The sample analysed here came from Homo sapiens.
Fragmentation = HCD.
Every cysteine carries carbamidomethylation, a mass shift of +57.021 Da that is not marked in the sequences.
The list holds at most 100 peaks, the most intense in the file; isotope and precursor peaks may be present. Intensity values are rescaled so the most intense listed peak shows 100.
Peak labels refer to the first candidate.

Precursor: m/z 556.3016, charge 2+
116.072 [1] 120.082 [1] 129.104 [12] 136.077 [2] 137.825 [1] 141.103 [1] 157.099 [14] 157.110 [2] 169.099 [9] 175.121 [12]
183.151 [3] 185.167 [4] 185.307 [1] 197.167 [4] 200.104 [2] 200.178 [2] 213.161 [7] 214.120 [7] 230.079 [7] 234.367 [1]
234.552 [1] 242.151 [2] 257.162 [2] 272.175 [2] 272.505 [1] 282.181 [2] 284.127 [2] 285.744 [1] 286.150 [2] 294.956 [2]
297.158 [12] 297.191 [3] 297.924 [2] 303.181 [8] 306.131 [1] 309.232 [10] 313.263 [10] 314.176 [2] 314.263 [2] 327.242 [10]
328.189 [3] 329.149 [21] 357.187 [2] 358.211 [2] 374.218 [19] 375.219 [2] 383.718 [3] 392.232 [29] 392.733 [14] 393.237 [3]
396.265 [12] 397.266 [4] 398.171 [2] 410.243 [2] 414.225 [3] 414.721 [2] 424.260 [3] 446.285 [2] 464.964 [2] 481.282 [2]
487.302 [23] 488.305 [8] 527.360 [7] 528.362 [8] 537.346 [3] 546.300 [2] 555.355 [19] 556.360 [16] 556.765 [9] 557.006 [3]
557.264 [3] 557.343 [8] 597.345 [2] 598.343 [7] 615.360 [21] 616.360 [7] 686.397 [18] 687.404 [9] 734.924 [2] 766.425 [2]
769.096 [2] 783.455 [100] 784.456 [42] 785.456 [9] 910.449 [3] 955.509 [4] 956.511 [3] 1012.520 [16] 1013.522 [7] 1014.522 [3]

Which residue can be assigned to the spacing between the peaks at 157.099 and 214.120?
Observed 57.021, residue mass 57.021, matched to glycine (G).

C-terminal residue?
R (arginine).

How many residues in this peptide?
Residues: 11.

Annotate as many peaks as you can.
175.121: y1; 303.181: y2; 374.218: y3; 487.302: y4; 615.360: y5; 686.397: y6; 783.455: y7; 392.232: y7++; 955.509: y9; 1012.520: y10; 157.099: b2; 214.120: b3; 329.149: b4; 157.110: y1-H2O; 286.150: y2-NH3; 766.425: y7-NH3; 383.718: y7-NH3++; 129.104: a2; 141.103: int PA-CO; 169.099: int PA; 200.104: int AQ; 230.079: int GGD; 242.151: int QL; 284.127: int DPA; 297.158: int PAQ; 410.243: int PAQL; 481.282: int PAQLA; 375.219: y3 isotope; 392.733: y7++ isotope; 393.237: y7++ 2nd isotope; 488.305: y4 isotope; 616.360: y5 isotope; 687.404: y6 isotope; 784.456: y7 isotope; 785.456: y7 2nd isotope; 956.511: y9 isotope; 1013.522: y10 isotope; 1014.522: y10 2nd isotope

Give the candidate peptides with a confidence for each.
VGGDPAQLAQR (99%)

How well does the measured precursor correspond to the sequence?
Taking 556.2964 as the calculated m/z, the error equals +9.4 ppm.

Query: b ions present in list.
b2, b3 and b4.

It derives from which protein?
Syntaxin-7 (STX7, O15400), residues 7 to 17.